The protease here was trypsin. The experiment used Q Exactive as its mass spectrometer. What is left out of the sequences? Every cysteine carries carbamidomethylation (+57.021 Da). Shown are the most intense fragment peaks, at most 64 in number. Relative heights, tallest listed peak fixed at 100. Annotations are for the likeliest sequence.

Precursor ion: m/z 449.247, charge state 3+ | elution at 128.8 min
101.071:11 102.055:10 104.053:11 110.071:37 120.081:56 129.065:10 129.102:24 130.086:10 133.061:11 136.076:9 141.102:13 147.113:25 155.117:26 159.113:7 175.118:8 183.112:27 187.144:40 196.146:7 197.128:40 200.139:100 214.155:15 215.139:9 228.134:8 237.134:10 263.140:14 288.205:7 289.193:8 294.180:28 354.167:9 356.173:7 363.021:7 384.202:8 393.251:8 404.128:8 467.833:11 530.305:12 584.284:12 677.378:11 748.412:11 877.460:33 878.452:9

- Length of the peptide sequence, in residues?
  Peptide length = 11 residues.

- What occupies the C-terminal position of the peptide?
  K = lysine.

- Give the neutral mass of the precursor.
  Taking the proton mass 1.00728 off the m/z and then multiplying by 3 gives 1344.719 Da.

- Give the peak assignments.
  147.113 → y1
294.180 → y2
393.251 → y3
197.128 → y3++
530.305 → y4
677.378 → y5
748.412 → y6
877.460 → y7
228.134 → b2
129.102 → y1-H2O
130.086 → y1-NH3
200.139 → a2
237.134 → int. HV
356.173 → int. AFH
384.202 → int. FHV
101.071 → imm(Q)
102.055 → imm(E)
110.071 → imm(H)
120.081 → imm(F)

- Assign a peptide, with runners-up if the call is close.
  NIQIEAFHVFK, probability 99%